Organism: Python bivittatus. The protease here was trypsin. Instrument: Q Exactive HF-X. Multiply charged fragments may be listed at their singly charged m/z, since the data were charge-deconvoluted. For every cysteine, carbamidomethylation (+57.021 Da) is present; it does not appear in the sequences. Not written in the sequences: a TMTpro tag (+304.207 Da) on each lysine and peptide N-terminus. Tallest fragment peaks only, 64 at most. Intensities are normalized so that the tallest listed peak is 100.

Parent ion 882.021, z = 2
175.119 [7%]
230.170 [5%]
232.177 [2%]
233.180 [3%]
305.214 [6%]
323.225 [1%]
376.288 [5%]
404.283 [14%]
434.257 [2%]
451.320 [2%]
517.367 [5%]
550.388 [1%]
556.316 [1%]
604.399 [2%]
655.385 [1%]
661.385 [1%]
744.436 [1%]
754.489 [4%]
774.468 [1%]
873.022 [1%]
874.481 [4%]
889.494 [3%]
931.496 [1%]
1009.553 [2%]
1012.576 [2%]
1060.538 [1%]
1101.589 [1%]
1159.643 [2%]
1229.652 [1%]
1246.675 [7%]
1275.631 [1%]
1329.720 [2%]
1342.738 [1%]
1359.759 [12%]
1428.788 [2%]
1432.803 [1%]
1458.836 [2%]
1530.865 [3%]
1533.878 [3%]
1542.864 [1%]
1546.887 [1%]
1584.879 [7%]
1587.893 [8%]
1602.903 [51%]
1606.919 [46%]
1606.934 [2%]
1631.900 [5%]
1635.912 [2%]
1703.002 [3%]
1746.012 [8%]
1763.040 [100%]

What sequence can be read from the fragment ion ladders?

Given a precursor m/z of 882.021 and a charge of 2+, the neutral mass equals 1762.027 Da.

Reading the y ions from the C-terminus, with water plus a proton (19.018) as the start:
y1 175.119: +156.101 = R
y3 754.489: +579.370 = possibly F + K(+304.21) (order not shown)
y5 1012.576: +258.087 = perhaps E + E
y6 1159.643: +147.067 = F
y7 1246.675: +87.032 = S
y8 1359.759: +113.084 = L/I
Last y ion to MH+: 403.28 = V with the terminal +304.21

b ions read from the N-terminal end; the starting point is a proton (1.007):
b1 404.283: +403.276 = V with the terminal +304.21
b2 517.367: +113.084 = L/I
b3 604.399: +87.032 = S
b(n) 1009.553: +405.154 = a gap, left open
Delta (MH+ - H2O - last b): 735.47 = a gap, left open

That gives VLSF[258.087][579.370]R; these steps do not settle the rest. Each L may be isoleucine.

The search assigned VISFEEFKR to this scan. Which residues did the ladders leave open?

EE weighs 258.085, for the gap of 258.087.
FK[TMTpro] weighs 579.371, for the gap of 579.370.
Whole peptide: calculated 1762.027 Da, measured 1762.027.

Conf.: confident, 99%
Ions assigned:
175.119 y1
305.214 tag ion
376.288 a1
404.283 b1
517.367 b2
604.399 b3
754.489 y3
873.022 precursor-H2O++
1009.553 b6
1012.576 y5
1159.643 y6
1229.652 y7-NH3
1246.675 y7
1342.738 y8-NH3
1359.759 y8
1763.040 precursor